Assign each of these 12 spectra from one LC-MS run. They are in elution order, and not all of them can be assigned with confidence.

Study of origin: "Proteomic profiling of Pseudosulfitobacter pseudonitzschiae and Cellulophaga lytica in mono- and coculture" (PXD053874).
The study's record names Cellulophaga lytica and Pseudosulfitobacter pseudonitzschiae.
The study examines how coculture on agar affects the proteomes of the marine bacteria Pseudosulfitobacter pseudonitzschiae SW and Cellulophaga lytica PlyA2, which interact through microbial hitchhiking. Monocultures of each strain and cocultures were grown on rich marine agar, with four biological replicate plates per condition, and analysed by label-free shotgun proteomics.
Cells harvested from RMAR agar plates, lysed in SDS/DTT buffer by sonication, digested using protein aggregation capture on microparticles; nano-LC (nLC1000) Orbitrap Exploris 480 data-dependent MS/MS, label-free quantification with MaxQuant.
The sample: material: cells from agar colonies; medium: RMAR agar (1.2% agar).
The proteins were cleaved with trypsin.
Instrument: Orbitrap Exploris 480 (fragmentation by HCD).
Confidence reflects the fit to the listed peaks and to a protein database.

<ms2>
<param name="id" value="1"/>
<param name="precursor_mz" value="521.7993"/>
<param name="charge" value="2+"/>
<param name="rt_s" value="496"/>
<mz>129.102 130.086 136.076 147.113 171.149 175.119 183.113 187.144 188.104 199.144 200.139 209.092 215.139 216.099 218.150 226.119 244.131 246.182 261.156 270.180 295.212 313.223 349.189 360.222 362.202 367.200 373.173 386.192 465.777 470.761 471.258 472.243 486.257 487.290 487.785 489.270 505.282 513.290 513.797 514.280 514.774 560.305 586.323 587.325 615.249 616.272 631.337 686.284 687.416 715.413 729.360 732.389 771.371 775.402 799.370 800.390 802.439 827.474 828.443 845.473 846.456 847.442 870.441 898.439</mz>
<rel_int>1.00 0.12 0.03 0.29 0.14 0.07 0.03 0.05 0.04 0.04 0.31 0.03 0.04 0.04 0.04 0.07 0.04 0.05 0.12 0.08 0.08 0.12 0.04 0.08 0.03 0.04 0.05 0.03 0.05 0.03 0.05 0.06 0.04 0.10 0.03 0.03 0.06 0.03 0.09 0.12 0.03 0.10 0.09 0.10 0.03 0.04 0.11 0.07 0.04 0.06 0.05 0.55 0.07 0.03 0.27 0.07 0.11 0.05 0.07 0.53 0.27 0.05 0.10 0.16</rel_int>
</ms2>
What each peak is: 147.11 y1, 489.27 y4, 586.32 y5, 129.10 y1-H2O, 130.09 y1-NH3, 244.13 y2-H2O, 471.26 y4-H2O, 472.24 y4-NH3, 587.33 y5 13C
Possible identities:
* KEVVPNIDK at M+1 - very low
* NTIKPQVDK - very low
Another sequence also explains some of the peaks.
Precursor neutral mass: 1041.584 Da (M+1 peak)

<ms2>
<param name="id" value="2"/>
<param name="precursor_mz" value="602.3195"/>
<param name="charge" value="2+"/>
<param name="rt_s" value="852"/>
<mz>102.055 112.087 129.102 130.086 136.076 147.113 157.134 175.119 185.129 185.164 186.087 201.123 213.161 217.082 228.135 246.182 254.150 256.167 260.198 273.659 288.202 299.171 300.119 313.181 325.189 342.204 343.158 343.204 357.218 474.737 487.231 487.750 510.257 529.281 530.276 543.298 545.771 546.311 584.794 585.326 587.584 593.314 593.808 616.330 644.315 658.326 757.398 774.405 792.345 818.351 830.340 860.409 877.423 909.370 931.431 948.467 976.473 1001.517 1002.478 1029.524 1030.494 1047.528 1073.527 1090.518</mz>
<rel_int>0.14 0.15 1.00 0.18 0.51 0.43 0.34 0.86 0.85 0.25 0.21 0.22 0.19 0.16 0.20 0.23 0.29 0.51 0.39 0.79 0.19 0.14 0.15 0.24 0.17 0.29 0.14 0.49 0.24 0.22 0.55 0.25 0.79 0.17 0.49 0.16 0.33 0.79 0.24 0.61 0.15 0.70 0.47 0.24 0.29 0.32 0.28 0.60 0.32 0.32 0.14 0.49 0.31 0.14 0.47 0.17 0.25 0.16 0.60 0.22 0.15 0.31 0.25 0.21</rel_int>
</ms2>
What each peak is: 175.12 y1, 546.31 y4, 877.42 y7, 948.47 y8, 474.74 y8++, 510.26 y9++, 545.77 y10++, 185.13 b2, 256.17 b3, 543.30 b6, 658.33 b7, 1029.52 b10, 529.28 y4-NH3, 644.32 y5-NH3, 757.40 y6-NH3, 860.41 y7-NH3, 931.43 y8-NH3, 1002.48 y9-NH3, 1073.53 y10-NH3, 157.13 a2, 1001.52 a10, 593.31 prec-H2O++, 593.81 prec-NH3++, 112.09 Imm-R-NH3
Possible identities:
* LAAACLDSQRR - high
Species: Cellulophaga lytica | Precursor neutral mass: 1202.624 Da

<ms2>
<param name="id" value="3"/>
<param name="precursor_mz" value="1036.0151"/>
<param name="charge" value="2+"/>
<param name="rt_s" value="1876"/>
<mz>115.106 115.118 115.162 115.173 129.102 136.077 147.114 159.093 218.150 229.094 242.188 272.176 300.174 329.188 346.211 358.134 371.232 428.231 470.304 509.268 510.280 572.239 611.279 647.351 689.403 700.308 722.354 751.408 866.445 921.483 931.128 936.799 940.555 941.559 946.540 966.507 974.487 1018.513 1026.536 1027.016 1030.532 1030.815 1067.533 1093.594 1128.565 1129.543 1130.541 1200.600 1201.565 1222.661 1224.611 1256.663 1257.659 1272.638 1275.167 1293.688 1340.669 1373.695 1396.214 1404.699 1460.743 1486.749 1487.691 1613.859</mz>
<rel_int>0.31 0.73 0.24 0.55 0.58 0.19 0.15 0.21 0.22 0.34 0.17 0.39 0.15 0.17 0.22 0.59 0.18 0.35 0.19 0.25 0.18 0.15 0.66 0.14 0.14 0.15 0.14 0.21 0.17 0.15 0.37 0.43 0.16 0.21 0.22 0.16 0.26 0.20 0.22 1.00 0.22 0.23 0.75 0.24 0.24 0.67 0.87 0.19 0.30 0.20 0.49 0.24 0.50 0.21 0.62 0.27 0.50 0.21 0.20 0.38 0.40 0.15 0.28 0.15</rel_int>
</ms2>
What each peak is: 147.11 y1, 218.15 y2, 346.21 y3, 509.27 y4, 751.41 y6, 866.45 y7, 1128.57 y9, 1256.66 y10, 229.09 b2, 358.13 b3, 572.24 b5, 700.31 b6, 129.10 y1-H2O, 329.19 y3-NH3, 136.08 Imm-Y, 1257.66 y10 13C
Possible identities:
* NNEVDQIKYVDELYQAK at M+2 - moderate
* NNEVDQ[+0.9840]IKYVDELYQAK at M+1 - very low
A deamidated peptide is hard to tell from a heavier isotope of the unmodified one.
Species: Cellulophaga lytica | Precursor neutral mass: 2070.016 Da (M+2 peak)

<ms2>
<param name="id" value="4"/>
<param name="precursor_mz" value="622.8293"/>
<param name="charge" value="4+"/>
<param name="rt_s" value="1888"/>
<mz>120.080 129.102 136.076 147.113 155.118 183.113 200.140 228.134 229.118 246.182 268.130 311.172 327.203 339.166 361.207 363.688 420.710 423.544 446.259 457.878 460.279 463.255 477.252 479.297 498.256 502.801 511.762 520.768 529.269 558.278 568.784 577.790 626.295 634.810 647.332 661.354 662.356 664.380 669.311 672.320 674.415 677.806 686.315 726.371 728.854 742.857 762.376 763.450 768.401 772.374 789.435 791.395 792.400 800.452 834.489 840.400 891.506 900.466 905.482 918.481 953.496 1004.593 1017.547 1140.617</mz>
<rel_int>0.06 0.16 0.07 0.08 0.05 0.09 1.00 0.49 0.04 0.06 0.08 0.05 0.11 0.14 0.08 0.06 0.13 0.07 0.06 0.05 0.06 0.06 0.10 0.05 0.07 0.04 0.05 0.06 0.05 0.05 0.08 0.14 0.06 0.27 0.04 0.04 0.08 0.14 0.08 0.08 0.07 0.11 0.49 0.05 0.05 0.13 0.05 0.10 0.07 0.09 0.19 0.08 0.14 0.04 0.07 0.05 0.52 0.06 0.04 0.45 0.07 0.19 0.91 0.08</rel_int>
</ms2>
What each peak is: 147.11 y1, 479.30 y4, 664.38 y6, 763.45 y7, 834.49 y8, 891.51 y9, 446.26 y9++, 1004.59 y10, 502.80 y10++, 768.40 y15++, 498.26 b4, 726.37 b6, 363.69 b6++, 420.71 b7++, 953.50 b8, 477.25 b8++, 520.77 b9++, 577.79 b10++, 634.81 b11++, 423.54 b11+++, 686.32 b12++, 457.88 b12+++, 742.86 b13++, 129.10 y1-H2O, 511.76 b9-H2O++, 568.78 b10-H2O++, 626.30 b11-NH3++, 677.81 b12-NH3++, 228.13 int GAV, 120.08 Imm-F
Possible identities:
* FRGHLDNISNNCLIGAVNAFGKK - high
Species: Cellulophaga lytica | Precursor neutral mass: 2487.288 Da

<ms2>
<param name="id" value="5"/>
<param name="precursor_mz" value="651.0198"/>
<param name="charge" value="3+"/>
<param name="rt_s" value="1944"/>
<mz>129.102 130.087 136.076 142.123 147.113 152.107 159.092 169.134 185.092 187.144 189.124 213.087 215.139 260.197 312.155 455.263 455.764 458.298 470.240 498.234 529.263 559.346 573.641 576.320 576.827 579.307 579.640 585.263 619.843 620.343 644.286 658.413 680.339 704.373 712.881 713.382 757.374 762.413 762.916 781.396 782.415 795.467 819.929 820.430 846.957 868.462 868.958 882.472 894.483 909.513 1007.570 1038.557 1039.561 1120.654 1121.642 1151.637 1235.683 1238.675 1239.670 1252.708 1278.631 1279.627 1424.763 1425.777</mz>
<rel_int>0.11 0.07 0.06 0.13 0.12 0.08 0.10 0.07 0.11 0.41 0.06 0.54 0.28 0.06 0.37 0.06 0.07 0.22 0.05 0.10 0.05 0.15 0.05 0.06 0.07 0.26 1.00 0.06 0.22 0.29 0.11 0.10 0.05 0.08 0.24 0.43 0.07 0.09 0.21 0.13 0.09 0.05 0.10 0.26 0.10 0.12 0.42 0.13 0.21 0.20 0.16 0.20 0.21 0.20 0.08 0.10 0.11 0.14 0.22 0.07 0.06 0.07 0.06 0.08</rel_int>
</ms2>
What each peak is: 147.11 y1, 260.20 y2, 458.30 y4, 559.35 y5, 658.41 y6, 795.47 y7, 909.51 y9, 455.26 y9++, 1038.56 y10, 1151.64 y11, 576.32 y11++, 1238.68 y12, 619.84 y12++, 1424.76 y13, 712.88 y13++, 762.41 y14++, 819.93 y15++, 868.46 y16++, 579.31 y16+++, 215.14 b2, 129.10 y1-H2O, 130.09 y1-NH3, 704.37 y13-NH3++, 781.40 b7-H2O, 894.48 b8-H2O, 187.14 a2, 312.16 int PDV, 498.23 int PDVW, 585.26 int PDVWS, 159.09 Imm-W, 455.76 y9++ 13C, 576.83 y11++ 13C, 579.64 y16+++ 13C, 620.34 y12++ 13C, 713.38 y13++ 13C, 762.92 y14++ 13C, 820.43 y15++ 13C, 868.96 y16++ 13C, 1039.56 y10 13C, 1239.67 y12 13C, 1425.78 y13 13C
Possible identities:
* LTPDVWSIEGGHVTPTLK at M+1 - very high
Chemical formula: C89H140N22O27 | Monoisotopic mass: 1949.0258 Da | Backbone bonds with an ion: 14 of 17 | Species: Cellulophaga lytica | Precursor neutral mass: 1950.038 Da (M+1 peak)

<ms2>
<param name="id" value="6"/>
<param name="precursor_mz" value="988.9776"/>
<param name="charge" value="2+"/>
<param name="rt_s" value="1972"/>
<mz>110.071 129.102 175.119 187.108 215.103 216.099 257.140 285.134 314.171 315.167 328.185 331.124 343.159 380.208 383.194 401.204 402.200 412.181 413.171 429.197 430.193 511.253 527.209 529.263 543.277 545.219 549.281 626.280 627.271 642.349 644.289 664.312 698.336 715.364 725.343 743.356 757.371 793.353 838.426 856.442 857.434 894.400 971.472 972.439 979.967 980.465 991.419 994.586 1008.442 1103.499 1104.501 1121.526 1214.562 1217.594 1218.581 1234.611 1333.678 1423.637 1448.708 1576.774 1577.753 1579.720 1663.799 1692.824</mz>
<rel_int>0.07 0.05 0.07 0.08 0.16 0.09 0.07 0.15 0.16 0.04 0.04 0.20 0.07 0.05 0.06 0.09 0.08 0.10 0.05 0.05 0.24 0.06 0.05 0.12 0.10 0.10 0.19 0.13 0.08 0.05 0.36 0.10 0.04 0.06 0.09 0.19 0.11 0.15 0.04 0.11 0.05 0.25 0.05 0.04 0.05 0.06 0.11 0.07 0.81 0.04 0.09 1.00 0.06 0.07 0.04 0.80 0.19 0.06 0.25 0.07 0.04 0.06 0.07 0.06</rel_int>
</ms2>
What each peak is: 175.12 y1, 1121.53 y9, 285.13 b2, 1103.50 y9-H2O, 1104.50 y9-NH3, 380.21 b3-H2O, 257.14 a2, 979.97 prec-NH3++, 110.07 Imm-H, 980.47 prec-NH3++ 13C
Possible identities:
* HFLGVEATNVDMLEMNR at M+1 - very low
Precursor neutral mass: 1975.941 Da (M+1 peak)

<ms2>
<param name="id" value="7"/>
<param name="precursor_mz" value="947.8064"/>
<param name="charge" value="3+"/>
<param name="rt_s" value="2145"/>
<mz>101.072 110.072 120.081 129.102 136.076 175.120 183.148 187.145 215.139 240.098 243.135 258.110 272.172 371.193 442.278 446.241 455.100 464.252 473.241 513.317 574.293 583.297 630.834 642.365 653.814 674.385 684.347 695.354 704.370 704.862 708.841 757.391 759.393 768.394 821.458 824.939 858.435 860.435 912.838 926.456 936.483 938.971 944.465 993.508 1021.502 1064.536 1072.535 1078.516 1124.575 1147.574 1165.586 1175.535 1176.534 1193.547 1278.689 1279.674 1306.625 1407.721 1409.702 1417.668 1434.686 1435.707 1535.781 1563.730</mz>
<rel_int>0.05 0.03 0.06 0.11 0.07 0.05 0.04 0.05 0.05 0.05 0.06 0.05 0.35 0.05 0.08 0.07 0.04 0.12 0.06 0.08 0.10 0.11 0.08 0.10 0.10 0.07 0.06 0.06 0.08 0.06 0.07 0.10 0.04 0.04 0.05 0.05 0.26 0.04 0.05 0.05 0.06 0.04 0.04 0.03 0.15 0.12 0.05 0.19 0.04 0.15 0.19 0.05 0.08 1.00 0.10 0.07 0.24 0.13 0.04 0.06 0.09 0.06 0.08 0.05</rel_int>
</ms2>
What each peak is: 175.12 y1, 272.17 y2, 442.28 y4, 513.32 y5, 642.37 y6, 757.39 y7, 858.44 y8, 1021.50 y9, 1078.52 y10, 1193.55 y11, 1306.63 y12, 653.81 y12++, 1434.69 y13, 1563.73 y14, 464.25 b4, 674.39 b6, 821.46 b7, 936.48 b8, 993.51 b9, 1064.54 b10, 1165.59 b11, 583.30 b11++, 1278.69 b12, 1407.72 b13, 704.37 b13++, 1535.78 b14, 768.39 b14++, 824.94 b15++, 1175.54 y11-H2O, 1176.53 y11-NH3, 1417.67 y13-NH3, 708.84 y13-H2O++, 944.47 y18-H2O++, 446.24 b4-H2O, 1147.57 b11-H2O, 574.29 b11-H2O++, 630.83 b12-H2O++, 695.35 b13-H2O++, 759.39 b14-H2O++, 187.15 int TL-CO, 215.14 int TL, 240.10 int EQ-H2O, 243.14 int LE, 258.11 int EQ, 371.19 int LEQ, 473.24 int PIFD, 101.07 Imm-Q, 120.08 Imm-F, 136.08 Imm-Y
Possible identities:
* KYATPIFDGATLEQIN[+0.9840]GYTDEAGIPR - very high
Chemical formula: C127H193N31O43 | Monoisotopic mass: 2840.3869 Da | Backbone bonds with an ion: 20 of 25 | Species: Cellulophaga lytica | Precursor neutral mass: 2840.397 Da

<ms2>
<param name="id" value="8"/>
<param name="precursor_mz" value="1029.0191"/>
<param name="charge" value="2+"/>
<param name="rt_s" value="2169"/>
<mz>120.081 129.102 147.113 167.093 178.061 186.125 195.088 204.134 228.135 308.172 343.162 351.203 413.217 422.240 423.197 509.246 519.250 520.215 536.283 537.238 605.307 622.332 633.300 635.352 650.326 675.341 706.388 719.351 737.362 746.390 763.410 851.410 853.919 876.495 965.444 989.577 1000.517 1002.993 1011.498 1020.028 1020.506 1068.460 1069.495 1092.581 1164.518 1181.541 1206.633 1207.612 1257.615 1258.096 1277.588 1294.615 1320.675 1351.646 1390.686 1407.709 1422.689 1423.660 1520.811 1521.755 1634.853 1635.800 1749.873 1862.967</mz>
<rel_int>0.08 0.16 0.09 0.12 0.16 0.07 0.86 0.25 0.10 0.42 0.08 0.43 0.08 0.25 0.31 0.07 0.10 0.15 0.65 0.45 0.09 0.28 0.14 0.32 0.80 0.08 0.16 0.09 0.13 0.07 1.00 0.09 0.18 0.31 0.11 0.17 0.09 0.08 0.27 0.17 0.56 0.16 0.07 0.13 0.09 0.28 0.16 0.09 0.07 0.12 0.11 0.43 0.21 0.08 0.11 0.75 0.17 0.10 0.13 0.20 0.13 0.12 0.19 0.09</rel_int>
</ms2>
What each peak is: 147.11 y1, 204.13 y2, 351.20 y3, 422.24 y4, 536.28 y5, 635.35 y6, 706.39 y7, 763.41 y8, 876.50 y9, 989.58 y10, 1092.58 y11, 1206.63 y12, 1320.68 y13, 1407.71 y14, 1520.81 y15, 1634.85 y16, 1749.87 y17, 1862.97 y18, 1000.52 y19++, 195.09 b2, 308.17 b3, 423.20 b4, 537.24 b5, 650.33 b6, 737.36 b7, 851.41 b8, 965.44 b9, 1068.46 b10, 1181.54 b11, 1294.62 b12, 1351.65 b13, 1422.69 b14, 1521.76 b15, 1635.80 b16, 853.92 b17++, 129.10 y1-H2O, 186.13 y2-H2O, 519.25 y5-NH3, 746.39 y8-NH3, 1390.69 y14-NH3, 520.22 b5-NH3, 633.30 b6-NH3, 719.35 b7-H2O, 1164.52 b11-NH3, 1277.59 b12-NH3, 167.09 a2, 509.25 a5, 622.33 a6, 1020.03 prec-H2O++, 1020.51 prec-NH3++, 228.14 int NI, 343.16 int LDN, 120.08 Imm-F
Possible identities:
* GHLDNISNNCLIGAVNAFGK - high
Species: Cellulophaga lytica | Precursor neutral mass: 2056.024 Da

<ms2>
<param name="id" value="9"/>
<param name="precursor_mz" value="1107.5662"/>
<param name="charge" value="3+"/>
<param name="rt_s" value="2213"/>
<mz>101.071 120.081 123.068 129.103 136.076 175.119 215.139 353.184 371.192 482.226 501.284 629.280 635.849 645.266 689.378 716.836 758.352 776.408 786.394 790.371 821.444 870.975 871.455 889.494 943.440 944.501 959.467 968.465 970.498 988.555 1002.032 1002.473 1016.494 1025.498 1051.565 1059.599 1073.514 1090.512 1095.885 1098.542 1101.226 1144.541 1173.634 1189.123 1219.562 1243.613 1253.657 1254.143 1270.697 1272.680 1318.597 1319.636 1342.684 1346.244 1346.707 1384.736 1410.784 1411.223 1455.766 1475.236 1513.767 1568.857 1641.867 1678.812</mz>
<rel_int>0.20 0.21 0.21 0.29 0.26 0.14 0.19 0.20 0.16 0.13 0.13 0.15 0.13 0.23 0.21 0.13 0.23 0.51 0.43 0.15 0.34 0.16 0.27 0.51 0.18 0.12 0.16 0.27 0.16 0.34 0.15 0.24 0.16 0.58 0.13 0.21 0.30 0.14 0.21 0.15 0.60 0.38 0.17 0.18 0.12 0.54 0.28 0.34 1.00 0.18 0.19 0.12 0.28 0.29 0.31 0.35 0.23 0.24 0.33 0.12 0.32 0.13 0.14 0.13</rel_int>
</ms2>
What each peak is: 175.12 y1, 689.38 y6, 776.41 y7, 889.49 y8, 988.56 y9, 1059.60 y10, 1173.63 y11, 1270.70 y12, 635.85 y12++, 1384.74 y13, 1513.77 y14, 1641.87 y15, 821.44 y15++, 870.98 y16++, 944.50 y17++, 1189.12 y21++, 1253.66 y22++, 1475.24 y26++, 371.19 b3, 629.28 b5, 943.44 b8, 1090.51 b9, 1219.56 b10, 1318.60 b11, 716.84 b12++, 790.37 b13++, 1678.81 b14, 968.47 b16++, 1025.50 b17++, 353.18 b3-H2O, 482.23 b4-H2O, 959.47 b16-H2O++, 1016.49 b17-H2O++, 215.14 a2, 1101.23 prec-H2O+++, 101.07 Imm-Q, 120.08 Imm-F
Possible identities:
* EIQEEGKEFEVNFVKENPNAVISGMVINR at M+1 - very high
Chemical formula: C145H231N39O48S | Monoisotopic mass: 3318.6554 Da | Backbone bonds with an ion: 20 of 28 | Species: Cellulophaga lytica | Precursor neutral mass: 3319.677 Da (M+1 peak)

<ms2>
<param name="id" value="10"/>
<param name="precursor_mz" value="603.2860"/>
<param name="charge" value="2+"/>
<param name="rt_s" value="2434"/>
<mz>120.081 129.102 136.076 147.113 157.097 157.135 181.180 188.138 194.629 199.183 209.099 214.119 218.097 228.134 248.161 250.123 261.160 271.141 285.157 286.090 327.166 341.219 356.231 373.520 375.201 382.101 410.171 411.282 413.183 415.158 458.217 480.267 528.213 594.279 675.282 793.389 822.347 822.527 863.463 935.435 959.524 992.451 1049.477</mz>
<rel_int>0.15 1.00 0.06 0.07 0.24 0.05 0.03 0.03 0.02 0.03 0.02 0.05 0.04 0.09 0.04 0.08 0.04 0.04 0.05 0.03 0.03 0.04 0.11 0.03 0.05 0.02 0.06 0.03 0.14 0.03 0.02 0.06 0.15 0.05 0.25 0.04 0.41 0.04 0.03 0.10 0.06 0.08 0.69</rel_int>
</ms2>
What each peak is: 147.11 y1, 250.12 y2, 413.18 y3, 528.21 y4, 675.28 y5, 822.35 y6, 935.44 y7, 992.45 y8, 1049.48 y9, 157.10 b2, 214.12 b3, 271.14 b4, 793.39 b8, 129.10 a2, 594.28 prec-H2O++, 228.13 int GGL, 261.16 int LF, 375.20 int GGLF, 410.17 int FFD, 120.08 Imm-F, 136.08 Imm-Y
Possible identities:
* GVGGLFFDYCK - high
Species: Cellulophaga lytica | Precursor neutral mass: 1204.557 Da

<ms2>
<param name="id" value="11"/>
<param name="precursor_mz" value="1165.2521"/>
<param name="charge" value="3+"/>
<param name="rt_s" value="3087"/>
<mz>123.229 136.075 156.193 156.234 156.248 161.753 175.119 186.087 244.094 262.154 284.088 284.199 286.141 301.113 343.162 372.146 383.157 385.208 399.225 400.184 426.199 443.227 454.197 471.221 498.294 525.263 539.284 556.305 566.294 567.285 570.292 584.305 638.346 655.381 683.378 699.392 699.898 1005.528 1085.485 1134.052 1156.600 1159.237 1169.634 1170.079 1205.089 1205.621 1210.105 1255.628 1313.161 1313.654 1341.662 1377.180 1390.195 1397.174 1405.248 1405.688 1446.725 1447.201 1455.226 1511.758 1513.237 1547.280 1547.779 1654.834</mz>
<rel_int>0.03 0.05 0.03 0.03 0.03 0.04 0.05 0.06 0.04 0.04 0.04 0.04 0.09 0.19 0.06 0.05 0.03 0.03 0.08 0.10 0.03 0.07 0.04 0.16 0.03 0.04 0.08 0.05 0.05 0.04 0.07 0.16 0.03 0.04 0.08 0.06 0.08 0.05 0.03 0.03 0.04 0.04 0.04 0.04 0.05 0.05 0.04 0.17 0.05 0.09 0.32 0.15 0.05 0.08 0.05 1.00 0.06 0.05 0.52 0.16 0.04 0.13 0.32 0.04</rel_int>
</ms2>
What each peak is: 175.12 y1, 1134.05 y19++, 1205.09 y21++, 1255.63 y22++, 1313.16 y23++, 1341.66 y24++, 1377.18 y25++, 1405.69 y26++, 1455.23 y27++, 1511.76 y28++, 1547.28 y29++, 186.09 b2, 301.11 b3, 400.18 b4, 471.22 b5, 584.31 b6, 683.38 b7, 1397.17 y26-NH3++, 1446.73 y27-NH3++, 284.09 b3-NH3, 383.16 b4-NH3, 454.20 b5-NH3, 566.29 b6-H2O, 567.29 b6-NH3, 443.23 a5, 655.38 a7, 1159.24 prec-NH3+++, 244.09 int QD, 284.20 int VAI, 286.14 int DVA, 343.16 int QDV, 399.23 int DVAI, 136.08 Imm-Y, 1313.65 y23++ 13C, 1547.78 y29++ 13C
Possible identities:
* GQDVAIVGAGDTAAEEASYLANIC[+71.0371]NNVTMLVRR at M+1 - high
Species: Cellulophaga lytica | Precursor neutral mass: 3492.734 Da (M+1 peak)

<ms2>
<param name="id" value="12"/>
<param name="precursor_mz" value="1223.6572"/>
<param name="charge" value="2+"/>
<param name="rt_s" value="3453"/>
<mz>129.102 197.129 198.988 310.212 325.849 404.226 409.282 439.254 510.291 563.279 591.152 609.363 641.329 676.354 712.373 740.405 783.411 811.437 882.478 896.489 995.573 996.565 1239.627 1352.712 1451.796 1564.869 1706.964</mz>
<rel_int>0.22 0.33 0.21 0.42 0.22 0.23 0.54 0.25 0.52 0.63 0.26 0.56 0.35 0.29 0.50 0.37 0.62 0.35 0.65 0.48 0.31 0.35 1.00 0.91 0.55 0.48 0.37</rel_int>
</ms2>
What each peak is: 563.28 y5, 1239.63 y11, 1352.71 y12, 1451.80 y13, 1564.87 y14, 197.13 b2, 310.21 b3, 409.28 b4, 609.36 b6, 740.41 b7, 811.44 b8, 882.48 b9, 995.57 b10, 129.10 y1-H2O, 439.25 int PIVE, 510.29 int PIVEA
Possible identities:
* VPIVEAMAALVLADYTLINNSTK - high
Chemical formula: C110H184N26O34S | Monoisotopic mass: 2445.3189 Da | Backbone bonds with an ion: 11 of 22 | Species: Cellulophaga lytica | Precursor neutral mass: 2445.300 Da